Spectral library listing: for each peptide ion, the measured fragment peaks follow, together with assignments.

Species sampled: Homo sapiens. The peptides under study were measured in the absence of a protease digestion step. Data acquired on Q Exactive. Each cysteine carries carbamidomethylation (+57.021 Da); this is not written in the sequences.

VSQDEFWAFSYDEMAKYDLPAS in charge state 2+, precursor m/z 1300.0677
	101.071   8 Imm-Q
	110.072   5
	120.081   13 Imm-F
	129.102   30
	136.075   8 Imm-Y
	138.055   10
	141.102   13
	147.076   8
	159.091   6 Imm-W
	168.065   6
	169.097   44 b2-H2O
	204.086   13
	244.092   6 internal-QD
	245.076   8 internal-DE
	256.129   10 y3-H2O
	274.139   100 y3
	331.122   7 internal-SQD
	373.136   5 internal-QDE
	387.221   11 y4
	392.143   9 internal-DEF
	430.192   5 b4
	457.158   19
	460.166   9 internal-SQDE
	520.274   5 internal-KYDL
	559.235   8 b5
	578.230   7
	603.280   11
	607.237   9
	706.295   12 b6
	793.405   12 y7
	846.336   7
	892.378   13 b7
	945.398   8 b8-H2O
	963.415   12 b8
	1105.221   5
	1105.579   6
	1105.898   6
	1110.485   12 b9
	1124.526   5 y10
	1216.516   9
	1239.553   5 y11
	1250.469   5
	1263.637   5
	1278.645   5
	1286.682   6
	1294.552   6
	1295.365   5
	1346.674   5
	1354.679   6
	1363.587   8
	1368.263   5
	1402.627   7 y12
	1405.575   5
	1434.591   6
	1474.695   7
	1489.654   17 y13
	1490.631   8
	1636.713   13 y14
	1657.816   5
	1707.752   22 y15
	1892.801   9
	1893.830   6 y16
	2212.889   5 b18
	2325.912   9
Certainty: very strong, 99%